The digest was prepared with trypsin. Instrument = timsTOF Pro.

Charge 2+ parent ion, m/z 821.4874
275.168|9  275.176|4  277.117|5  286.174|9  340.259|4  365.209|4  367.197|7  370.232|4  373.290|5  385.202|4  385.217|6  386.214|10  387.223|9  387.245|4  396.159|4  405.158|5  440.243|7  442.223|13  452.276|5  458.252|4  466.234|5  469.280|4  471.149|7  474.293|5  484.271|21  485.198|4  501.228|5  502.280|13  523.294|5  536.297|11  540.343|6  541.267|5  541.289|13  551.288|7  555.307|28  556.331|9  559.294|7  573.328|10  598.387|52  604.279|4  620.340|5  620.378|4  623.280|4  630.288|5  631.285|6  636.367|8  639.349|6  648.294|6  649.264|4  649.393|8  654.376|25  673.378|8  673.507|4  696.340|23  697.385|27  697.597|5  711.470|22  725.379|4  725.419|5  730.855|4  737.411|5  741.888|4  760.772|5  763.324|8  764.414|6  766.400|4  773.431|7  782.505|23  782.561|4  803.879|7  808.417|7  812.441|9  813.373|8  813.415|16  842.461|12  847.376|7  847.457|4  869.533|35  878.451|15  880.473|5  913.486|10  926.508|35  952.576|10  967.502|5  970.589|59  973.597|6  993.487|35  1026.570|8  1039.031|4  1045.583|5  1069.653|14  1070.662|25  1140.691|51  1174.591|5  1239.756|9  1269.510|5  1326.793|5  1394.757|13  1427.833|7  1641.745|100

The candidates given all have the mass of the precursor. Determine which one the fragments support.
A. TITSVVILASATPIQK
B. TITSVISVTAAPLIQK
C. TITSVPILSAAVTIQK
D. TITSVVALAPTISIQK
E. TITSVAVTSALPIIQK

It's E: TITSVAVTSALPIIQK. How many b and y ions match? 7 for A, 8 for B, 7 for C, 8 for D and 15 for E.

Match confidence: confident
Annotation: 970.59 -> y9+ | 598.39 -> y5+ | 1140.69 -> y11+ | 869.53 -> y8+ | 555.31 -> b6-H2O+ | 654.38 -> b7-H2O+ | 782.51 -> y7+ | 711.47 -> y6+ | 484.27 -> b5-H2O+ | 1069.65 -> y10+ | 502.28 -> b5+ | 842.46 -> b9-H2O+ | 573.33 -> b6+ | 913.49 -> b10-H2O+ | 952.58 -> y9-H2O+ | 1239.76 -> y12+ | 275.17 -> y2+ | 1026.57 -> b11-H2O+ | 773.43 -> b8+ | 1427.83 -> y14+ | 1326.79 -> y13+ | 620.38 -> y12++ | 385.20 -> b4-H2O+